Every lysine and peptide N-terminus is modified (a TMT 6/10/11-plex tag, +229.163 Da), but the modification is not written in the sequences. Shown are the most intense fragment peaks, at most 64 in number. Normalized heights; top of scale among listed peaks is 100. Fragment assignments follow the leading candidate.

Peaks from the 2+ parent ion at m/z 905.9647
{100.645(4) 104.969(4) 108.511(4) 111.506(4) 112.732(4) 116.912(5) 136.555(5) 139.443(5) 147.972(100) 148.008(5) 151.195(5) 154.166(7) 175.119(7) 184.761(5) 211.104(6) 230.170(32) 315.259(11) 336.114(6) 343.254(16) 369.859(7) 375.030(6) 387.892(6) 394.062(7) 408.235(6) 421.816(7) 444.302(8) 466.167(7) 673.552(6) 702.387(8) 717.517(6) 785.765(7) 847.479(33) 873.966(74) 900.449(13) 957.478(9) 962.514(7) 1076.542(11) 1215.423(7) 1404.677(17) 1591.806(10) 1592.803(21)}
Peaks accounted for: 175.12 -> y1 | 847.48 -> y7 | 962.51 -> y8 | 343.25 -> b1 | 444.30 -> b2 | 702.39 -> b4 | 1404.68 -> y12-CH4SO | 900.45 -> b6-CH4SO | 957.48 -> b7-CH4SO | 315.26 -> a1 | 873.97 -> p-CH4SO++ | 230.17 -> tag ion
Likeliest peptide: ITEEM(+15.99)DGFLQNLR (secure)
Explained intensity: 46%; Protein: Phosphomannomutase (PMM2, A0A8C0MW77); Location: 29-41

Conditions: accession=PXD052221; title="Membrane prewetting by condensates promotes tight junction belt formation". Sample species: Canis lupus familiaris. The sample: strain: MDCK-II. Protein cleavage by trypsin. Source instrument: Orbitrap Fusion Lumos.